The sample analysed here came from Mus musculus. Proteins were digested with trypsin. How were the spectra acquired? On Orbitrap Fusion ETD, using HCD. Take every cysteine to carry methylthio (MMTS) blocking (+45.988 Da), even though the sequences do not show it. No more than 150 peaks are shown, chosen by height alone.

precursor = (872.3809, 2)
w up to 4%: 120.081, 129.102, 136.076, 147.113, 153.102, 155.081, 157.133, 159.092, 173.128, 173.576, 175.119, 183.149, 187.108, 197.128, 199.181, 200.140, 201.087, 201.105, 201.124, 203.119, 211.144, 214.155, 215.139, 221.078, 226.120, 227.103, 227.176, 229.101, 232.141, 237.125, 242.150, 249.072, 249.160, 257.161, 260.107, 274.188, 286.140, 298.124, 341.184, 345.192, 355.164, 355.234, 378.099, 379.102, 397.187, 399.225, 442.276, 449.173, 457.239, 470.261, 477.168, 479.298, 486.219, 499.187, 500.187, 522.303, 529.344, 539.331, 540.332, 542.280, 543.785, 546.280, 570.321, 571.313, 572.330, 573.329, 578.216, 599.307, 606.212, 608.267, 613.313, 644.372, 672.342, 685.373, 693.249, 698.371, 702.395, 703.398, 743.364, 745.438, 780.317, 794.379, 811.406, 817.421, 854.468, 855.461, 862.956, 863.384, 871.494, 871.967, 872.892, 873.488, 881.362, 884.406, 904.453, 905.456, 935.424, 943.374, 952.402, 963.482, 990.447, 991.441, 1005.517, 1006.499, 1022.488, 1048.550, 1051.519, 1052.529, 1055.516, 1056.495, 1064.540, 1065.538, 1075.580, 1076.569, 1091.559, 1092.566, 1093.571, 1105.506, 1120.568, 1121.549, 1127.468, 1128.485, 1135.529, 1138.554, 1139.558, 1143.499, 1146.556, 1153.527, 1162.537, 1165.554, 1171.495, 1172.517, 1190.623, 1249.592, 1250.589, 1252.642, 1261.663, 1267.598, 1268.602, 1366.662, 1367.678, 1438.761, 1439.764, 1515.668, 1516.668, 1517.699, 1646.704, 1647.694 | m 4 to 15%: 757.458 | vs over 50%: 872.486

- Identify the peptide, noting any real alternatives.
  PMCVESFSDYPPLGR
Confidence in the match: very high
Not ruled out: none found

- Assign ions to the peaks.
  120.081 is immonium F, 136.076 is immonium Y, 175.119 is y1, 183.149 is int(PL-CO), 201.105 is a2, 211.144 is int(PL), 221.078 is int(CV-CO), 229.101 is b2, 232.141 is y2, 249.072 is int(CV), 378.099 is b3, 379.102 is b3 13C, 442.276 is y4, 449.173 is a4, 477.168 is b4, 522.303 is y5-NH3, 539.331 is y5, 540.332 is y5 13C, 578.216 is a5, 606.212 is b5, 685.373 is y6-NH3, 702.395 is y6, 703.398 is y6 13C, 817.421 is y7, 863.384 is precursor-H2O++, 904.453 is y8, 905.456 is y8 13C, 1051.519 is y9, 1052.529 is y9 13C, 1138.554 is y10, 1139.558 is y10 13C, 1249.592 is y11-H2O, 1250.589 is y11-H2O 13C, 1267.598 is y11, 1268.602 is y11 13C, 1366.662 is y12, 1515.668 is y13, 1516.668 is y13 13C, 1646.704 is y14, 1647.694 is y14 13C